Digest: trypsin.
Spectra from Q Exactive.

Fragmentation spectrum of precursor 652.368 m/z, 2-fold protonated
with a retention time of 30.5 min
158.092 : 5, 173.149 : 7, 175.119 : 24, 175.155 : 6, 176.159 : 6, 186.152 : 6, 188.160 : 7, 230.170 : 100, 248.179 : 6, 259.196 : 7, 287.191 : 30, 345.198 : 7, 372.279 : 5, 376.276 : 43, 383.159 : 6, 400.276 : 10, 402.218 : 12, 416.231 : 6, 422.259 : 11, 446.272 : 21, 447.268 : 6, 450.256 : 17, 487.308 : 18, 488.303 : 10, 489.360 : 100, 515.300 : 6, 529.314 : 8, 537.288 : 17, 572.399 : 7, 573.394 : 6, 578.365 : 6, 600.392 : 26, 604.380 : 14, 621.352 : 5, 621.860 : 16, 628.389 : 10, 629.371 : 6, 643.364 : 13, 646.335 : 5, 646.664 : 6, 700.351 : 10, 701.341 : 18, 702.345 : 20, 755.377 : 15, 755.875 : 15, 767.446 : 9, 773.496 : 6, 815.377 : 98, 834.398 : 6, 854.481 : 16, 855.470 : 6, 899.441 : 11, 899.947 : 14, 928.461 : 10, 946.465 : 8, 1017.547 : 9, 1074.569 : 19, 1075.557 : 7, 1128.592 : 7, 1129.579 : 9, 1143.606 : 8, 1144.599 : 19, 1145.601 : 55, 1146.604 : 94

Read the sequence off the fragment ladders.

The precursor's neutral mass is 1302.721 Da, given m/z 652.368 and charge 2+.

y-ion series, C-terminus onward, starting at 19.018 (water plus a proton):
y1 376.276: +357.258 = K(+229.16)
y2 489.360: +113.084 = L/I
y3 604.380: +115.020 = D
y4 767.446: +163.066 = Y
y5 854.481: +87.035 = S
y6 1017.547: +163.066 = Y
Gap between the last y ion and the whole peptide (MH+): 286.18 = G with the terminal +229.16

b series | from N-terminus | start H+ (1.007):
b1 287.191: +286.184 = G with the terminal +229.16
b2 450.256: +163.065 = Y
b3 537.288: +87.032 = S
b4 700.351: +163.063 = Y
b5 815.377: +115.026 = D
b6 928.461: +113.084 = L/I
Going from the last b ion to the whole peptide (MH+ minus water): 357.26 = K(+229.16)

The sequence assigned to this spectrum is [+229.1629]-GYSYDLK[+229.1629], and its computed mass is 1302.723 Da. Telling L from I takes more than these masses.

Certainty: firm
Marked peaks: whole tag at 230.170 | a1 at 259.196 | b1 at 287.191 | y1 at 376.276 | a2 at 422.259 | b2 at 450.256 | y2 at 489.360 | b3 at 537.288 | y3 at 604.380 | p-H2O++ at 643.364 | b4 at 700.351 | y4 at 767.446 | b5 at 815.377 | y5 at 854.481 | b6 at 928.461 | y6 at 1017.547